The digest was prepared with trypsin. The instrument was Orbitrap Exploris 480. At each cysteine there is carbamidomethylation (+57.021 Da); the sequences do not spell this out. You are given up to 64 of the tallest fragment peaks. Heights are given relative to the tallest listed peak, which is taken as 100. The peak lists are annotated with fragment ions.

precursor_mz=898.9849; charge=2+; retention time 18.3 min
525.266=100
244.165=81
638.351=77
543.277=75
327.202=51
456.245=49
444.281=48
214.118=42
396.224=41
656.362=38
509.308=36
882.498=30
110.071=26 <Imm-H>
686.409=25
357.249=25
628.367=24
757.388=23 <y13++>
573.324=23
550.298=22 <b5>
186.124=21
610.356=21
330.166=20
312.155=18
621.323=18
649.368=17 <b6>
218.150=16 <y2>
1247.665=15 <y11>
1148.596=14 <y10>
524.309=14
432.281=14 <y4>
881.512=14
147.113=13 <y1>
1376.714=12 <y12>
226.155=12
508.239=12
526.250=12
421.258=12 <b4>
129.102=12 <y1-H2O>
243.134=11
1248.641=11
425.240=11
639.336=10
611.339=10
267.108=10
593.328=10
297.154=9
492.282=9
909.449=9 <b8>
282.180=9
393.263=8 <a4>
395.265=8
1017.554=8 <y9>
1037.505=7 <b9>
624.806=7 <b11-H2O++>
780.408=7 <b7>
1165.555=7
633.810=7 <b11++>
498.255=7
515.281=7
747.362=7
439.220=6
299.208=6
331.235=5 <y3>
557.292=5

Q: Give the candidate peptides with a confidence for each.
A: VAIHEVMEQQTVTIAK
Chance of being right: 0.99